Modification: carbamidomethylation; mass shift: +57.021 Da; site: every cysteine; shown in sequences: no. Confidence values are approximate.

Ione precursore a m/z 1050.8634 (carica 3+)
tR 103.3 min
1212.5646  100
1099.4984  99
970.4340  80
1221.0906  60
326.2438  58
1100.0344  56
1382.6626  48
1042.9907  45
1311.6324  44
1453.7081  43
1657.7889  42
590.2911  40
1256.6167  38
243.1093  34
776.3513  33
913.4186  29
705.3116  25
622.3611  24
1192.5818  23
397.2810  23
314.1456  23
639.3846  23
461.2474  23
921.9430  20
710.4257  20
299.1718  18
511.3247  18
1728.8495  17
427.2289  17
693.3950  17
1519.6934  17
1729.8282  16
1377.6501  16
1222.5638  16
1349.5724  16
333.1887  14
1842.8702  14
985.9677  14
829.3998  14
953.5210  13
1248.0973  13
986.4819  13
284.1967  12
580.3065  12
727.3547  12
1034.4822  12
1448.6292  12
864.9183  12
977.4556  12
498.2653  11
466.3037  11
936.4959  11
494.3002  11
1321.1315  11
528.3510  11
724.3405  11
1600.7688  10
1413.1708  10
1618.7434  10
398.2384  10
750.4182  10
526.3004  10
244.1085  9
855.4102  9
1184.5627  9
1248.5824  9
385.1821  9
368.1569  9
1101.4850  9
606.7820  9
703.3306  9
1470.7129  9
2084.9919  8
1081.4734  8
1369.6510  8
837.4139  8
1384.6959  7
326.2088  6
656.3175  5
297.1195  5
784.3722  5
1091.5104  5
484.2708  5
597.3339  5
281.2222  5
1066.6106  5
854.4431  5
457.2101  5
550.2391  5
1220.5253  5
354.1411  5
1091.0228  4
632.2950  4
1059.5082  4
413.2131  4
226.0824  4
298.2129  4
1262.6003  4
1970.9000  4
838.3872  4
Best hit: VILANQAGWLNQNAGFAAVIEGHADEQGTR
Match confidence: secure, 99%
Mods: none; Formula: C137H212N42O44; Share of listed intensity explained: 72%; Cleavages seen: 25 of 29; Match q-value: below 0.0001; Measured neutral mass: 3149.568 Da; Order taken from the database: V1-L3, G28-R30
Annotated peaks:
y11+: 1212.56
y9+: 970.43
y23++: 1221.09
b3+: 326.24
y13+: 1382.66
y20++: 1042.99
y12+: 1311.63
y14+: 1453.71
y16+: 1657.79
y5+: 590.29
y24++: 1256.62
int. NQ: 243.11
y7+: 776.35
y8+: 913.42
y6+: 705.31
b6-NH3+: 622.36
y22++: 1192.58
b4+: 397.28
int. ANQ: 314.15
b6+: 639.38
y4+: 461.25
y18++: 921.94
b7+: 710.43
int. LAN: 299.17
b5+: 511.32
y17+: 1728.85
int. LANQ: 427.23
b7-NH3+: 693.40
y26++: 1377.65
y3+: 333.19
y18+: 1842.87
y19++: 985.97
y16++: 829.40
b9+: 953.52
y24-NH3++: 1248.10
int. AVI: 284.20
y14++: 727.35
y20-NH3++: 1034.48
y17++: 864.92
y19-NH3++: 977.46
b9-NH3+: 936.50
b5-NH3+: 494.30
y15+: 1600.77
y27++: 1413.17
b8-NH3+: 750.42
int. GW: 244.11
int. ANQA: 385.18
y11++: 606.78
y20+: 2084.99
y10-H2O+: 1081.47
y12++: 656.32
b10+: 1066.61
y8++: 457.21
y10++: 550.24
y21-NH3++: 1091.02
int. ILA: 298.21
y19+: 1970.90

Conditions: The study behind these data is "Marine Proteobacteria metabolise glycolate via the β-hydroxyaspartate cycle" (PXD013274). The sample is from Paracoccus denitrificans PD1222. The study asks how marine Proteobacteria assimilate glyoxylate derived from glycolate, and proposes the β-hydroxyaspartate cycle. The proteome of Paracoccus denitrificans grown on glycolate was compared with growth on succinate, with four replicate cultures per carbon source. Mid-exponential cells in minimal medium with succinate or glycolate; SDS lysis with heat and sonication, TCEP reduction, iodoacetamide alkylation, SP3 cleanup, trypsin digestion, C18 desalting; LC-MS/MS on Q Exactive. Experimental condition: strain: PD1222; material: cells; time: mid-exponential phase; extract: SDS lysate, tryptic peptides (SP3). The proteins had been digested by trypsin. The mass spectrometer used for acquisition was Q Exactive.